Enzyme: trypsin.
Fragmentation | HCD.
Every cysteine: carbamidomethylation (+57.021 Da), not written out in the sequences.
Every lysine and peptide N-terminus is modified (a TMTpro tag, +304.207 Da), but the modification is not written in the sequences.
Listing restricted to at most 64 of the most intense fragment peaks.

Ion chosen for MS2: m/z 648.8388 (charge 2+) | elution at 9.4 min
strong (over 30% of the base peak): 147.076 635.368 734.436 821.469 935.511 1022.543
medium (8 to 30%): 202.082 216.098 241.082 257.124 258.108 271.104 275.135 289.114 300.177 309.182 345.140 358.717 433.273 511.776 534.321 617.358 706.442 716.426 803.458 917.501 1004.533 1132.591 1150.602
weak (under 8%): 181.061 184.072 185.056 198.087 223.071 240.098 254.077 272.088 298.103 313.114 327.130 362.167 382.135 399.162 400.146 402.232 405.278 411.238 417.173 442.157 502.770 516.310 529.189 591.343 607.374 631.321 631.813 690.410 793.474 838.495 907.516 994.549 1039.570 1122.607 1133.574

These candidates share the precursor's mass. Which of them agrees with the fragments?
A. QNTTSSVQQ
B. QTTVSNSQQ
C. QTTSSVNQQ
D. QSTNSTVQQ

Candidate B. b and y ions matched in the spectrum: 5 for A, 11 for B, 7 for C and 5 for D.

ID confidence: very high, 99%
Fragment annotation:
b4	734.436
b3	635.368
y1	147.076
b5	821.469
b6	935.511
b7	1022.543
y2-NH3	258.108
y2-H2O	257.124
b3-H2O	617.358
b1	433.273
b8	1150.602
b4-H2O	716.426
internal SN	202.082
b2	534.321
internal SQ	216.098
a4	706.442
b5-H2O	803.458
b7-H2O	1004.533
internal SNS	289.114
y3-NH3	345.140
b6-H2O	917.501
internal SNS-H2O	271.104
b8-H2O	1132.591
y2	275.135
a7	994.549
y3	362.167
b8-NH3	1133.574
a6	907.516
a8	1122.607
internal SQ-H2O	198.087
a3	607.374
internal SN-H2O	184.072
internal SNSQ	417.173
b2-H2O	516.310
a1	405.278
a5	793.474